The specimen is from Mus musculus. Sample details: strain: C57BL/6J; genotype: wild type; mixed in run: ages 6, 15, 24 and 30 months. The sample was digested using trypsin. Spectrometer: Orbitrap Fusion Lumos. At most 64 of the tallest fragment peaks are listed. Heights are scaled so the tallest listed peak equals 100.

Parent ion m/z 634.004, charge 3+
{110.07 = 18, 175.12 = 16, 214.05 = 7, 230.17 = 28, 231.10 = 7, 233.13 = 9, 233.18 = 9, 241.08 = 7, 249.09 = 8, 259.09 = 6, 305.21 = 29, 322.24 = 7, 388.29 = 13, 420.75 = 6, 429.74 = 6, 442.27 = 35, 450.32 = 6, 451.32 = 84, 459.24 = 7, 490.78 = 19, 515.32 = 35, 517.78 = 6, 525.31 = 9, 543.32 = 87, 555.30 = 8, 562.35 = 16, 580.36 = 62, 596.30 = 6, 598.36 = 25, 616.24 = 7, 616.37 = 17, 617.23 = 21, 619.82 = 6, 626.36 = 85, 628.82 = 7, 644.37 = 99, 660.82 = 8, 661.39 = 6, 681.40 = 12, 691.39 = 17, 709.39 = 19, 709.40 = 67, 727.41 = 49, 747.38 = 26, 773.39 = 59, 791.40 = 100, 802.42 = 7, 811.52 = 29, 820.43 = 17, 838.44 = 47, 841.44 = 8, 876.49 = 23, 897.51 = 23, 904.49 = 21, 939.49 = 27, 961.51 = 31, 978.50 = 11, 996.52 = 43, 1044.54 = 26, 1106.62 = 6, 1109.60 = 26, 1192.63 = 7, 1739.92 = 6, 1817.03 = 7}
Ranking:
1. (+304.21)-THTM(+15.99)LGTEEEK(+304.21) - 0.95
Mods: a TMTpro tag on the N-terminus, oxidation on M4 and a TMTpro tag on K11; Theoretical neutral mass: 1898.9905 Da; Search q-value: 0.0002; Source protein: WASH complex subunit 1 (Washc1, Q8VDD8); Protein positions: 199-209
Ion assignments:
* 110.07 = imm H
* 231.10 = TE internal
* 241.08 = EE-H2O internal
* 249.09 = TM(+15.99) internal
* 259.09 = EE internal
* 305.21 = cleaved tag
* 451.32 = y1
* 515.32 = a2
* 525.31 = b2-H2O
* 543.32 = b2
* 555.30 = y7^2
* 562.35 = y2-H2O
* 580.36 = y2
* 596.30 = b8^2
* 616.37 = a3
* 619.82 = y8-H2O^2
* 626.36 = b3-H2O
* 628.82 = y8^2
* 644.37 = b3
* 660.82 = b9^2
* 691.39 = y3-H2O
* 709.40 = y3
* 727.41 = b4-CH4SO
* 773.39 = b4-H2O
* 791.40 = b4
* 820.43 = y4-H2O
* 838.44 = y4
* 876.49 = a5
* 897.51 = b6-CH4SO
* 904.49 = b5
* 939.49 = y5
* 961.51 = b6
* 978.50 = y6-H2O
* 996.52 = y6
* 1044.54 = b7-H2O
* 1109.60 = y7
* 1192.63 = y8-CH4SO